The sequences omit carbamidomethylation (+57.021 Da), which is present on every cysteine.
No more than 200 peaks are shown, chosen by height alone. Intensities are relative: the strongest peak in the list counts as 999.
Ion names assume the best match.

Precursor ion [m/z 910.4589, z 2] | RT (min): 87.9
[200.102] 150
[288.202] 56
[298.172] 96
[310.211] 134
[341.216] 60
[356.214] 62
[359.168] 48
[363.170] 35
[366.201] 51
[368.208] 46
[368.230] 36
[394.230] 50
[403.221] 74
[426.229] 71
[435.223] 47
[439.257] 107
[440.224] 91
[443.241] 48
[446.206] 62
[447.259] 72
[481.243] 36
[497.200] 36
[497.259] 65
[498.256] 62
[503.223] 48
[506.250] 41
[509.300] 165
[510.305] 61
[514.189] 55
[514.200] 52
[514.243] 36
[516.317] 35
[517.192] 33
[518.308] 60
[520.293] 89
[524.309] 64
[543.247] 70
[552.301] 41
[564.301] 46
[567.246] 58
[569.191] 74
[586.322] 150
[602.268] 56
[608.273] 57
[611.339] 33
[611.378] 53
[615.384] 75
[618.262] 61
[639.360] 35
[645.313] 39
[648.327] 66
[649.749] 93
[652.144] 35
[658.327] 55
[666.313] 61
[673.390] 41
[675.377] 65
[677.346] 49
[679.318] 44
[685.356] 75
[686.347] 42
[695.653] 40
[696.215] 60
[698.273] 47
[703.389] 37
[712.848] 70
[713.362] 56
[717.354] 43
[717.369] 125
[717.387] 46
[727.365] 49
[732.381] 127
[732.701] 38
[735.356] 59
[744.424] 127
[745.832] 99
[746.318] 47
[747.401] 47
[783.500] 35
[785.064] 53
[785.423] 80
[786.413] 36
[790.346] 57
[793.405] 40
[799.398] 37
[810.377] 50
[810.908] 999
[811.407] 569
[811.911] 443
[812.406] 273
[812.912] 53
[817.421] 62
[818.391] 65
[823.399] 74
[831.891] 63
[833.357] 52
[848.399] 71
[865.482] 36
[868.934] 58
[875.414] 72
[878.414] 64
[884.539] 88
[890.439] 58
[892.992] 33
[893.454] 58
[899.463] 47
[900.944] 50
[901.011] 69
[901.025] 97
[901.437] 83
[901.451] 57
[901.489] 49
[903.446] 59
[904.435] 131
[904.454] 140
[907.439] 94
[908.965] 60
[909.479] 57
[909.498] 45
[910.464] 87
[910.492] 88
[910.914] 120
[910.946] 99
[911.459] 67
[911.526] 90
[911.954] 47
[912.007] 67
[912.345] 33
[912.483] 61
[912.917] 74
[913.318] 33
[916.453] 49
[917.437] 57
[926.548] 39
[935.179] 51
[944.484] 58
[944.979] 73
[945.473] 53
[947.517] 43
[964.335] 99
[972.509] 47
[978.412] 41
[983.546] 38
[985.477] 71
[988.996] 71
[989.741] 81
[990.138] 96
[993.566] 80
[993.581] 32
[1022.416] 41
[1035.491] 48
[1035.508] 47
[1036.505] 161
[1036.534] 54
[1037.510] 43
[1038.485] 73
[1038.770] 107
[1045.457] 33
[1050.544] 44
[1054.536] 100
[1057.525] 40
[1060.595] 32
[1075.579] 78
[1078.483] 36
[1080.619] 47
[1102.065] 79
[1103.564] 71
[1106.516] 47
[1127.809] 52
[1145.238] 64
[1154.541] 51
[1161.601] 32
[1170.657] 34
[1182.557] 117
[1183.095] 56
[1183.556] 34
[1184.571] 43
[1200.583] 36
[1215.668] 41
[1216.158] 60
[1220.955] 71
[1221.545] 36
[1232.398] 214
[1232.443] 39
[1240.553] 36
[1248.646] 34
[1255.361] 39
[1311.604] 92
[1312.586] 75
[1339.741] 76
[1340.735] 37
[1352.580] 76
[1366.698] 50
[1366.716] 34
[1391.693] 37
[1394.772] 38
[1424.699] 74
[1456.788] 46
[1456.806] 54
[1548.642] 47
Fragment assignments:
ion	m/z
y2	288.20
y4	516.32
y5	615.38
y6	744.42
y7	904.45
y8	1035.49
y9	1182.56
y10	1311.60
y11	1424.70
y11++	712.85
y13++	810.91
b2	200.10
b5	509.30
b7	785.42
b8	916.45
precursor-H2O++	901.44
PVI internal	310.21
PVIE internal	439.26
PVIEF internal	586.32
b5 M+1	510.31
y13++ M+1	811.41
y13++ M+2	811.91
y13++ M+3	812.41
y9 M+1	1183.56
Proposed peptide: AQPVIEFMCEVLDIR
Certainty: 0.99
Chemical formula: C80H130N20O24S2 | Theoretical neutral mass: 1818.9008 Da | Precursor mass error: +1.3 ppm | Share of listed intensity explained: 29% | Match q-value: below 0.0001 | Protein: Protein argonaute-1 (AGO1, Q9UL18) | Protein positions: 225-239 | Observed mass: 1818.903 Da | Order not fixed by the main ion series: A1-Q2, P3-V4, L12-D13, I14-R15

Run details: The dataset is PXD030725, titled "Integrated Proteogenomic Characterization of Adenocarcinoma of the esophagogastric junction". Organism(s): Homo sapiens. Conditions of this sample: material: esophagogastric junction tissue. Protease used: trypsin. The instrument was autoflex.